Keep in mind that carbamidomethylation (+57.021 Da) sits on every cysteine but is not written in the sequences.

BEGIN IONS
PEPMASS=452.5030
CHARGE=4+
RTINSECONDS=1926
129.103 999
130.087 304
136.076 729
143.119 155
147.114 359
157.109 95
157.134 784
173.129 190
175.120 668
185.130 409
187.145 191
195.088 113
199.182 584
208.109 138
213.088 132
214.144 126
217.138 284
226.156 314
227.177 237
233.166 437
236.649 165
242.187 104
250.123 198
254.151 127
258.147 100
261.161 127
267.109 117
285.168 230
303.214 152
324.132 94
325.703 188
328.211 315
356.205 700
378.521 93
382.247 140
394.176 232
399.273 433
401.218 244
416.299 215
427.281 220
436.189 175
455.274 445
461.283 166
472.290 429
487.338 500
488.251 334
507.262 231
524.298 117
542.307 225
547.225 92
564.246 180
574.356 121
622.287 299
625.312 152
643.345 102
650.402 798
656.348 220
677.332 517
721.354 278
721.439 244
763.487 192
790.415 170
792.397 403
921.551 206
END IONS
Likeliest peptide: RQAVSNTEGTIYAIKR
Confidence: 0.99
Mods: none | Calculated monoisotopic mass: 1805.9748 Da | Precursor error: +4.5 ppm | Explained intensity: 39% | Bond coverage: 12 of 15 | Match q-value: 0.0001 | Taxon: Kuenenia stuttgartiensis | Observed mass: 1805.983 Da
Peaks accounted for:
ion	m/z
y5	650.402
imm Y	136.076
b3	356.205
y1	175.120
y4	487.338
b4	455.274
y3-NH3	399.273
a3	328.211
b2	285.168
b5	542.307
b6	656.348
a4	427.281
y3	416.299
y8	921.551
y6	763.487
y5(2+)	325.703
y8(2+)	461.283
y2	303.214
y6(2+)	382.247
b5-H2O	524.298
internal AVS	258.147
y1-H2O	157.109

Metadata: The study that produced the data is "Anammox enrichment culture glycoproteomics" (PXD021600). The study's record names Candidatus Kuenenia stuttgartensis and Candidatus Brocadia sapporoensis. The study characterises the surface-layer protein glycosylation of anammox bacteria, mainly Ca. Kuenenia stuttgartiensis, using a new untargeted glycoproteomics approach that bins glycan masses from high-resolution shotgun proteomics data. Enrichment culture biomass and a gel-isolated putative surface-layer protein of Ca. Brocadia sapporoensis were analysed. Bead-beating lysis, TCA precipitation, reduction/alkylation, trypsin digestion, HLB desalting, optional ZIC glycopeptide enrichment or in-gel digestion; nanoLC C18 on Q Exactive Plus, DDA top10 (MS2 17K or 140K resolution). Sample details: material: enrichment culture biomass. The digesting enzyme was trypsin. Fragmentation = HCD.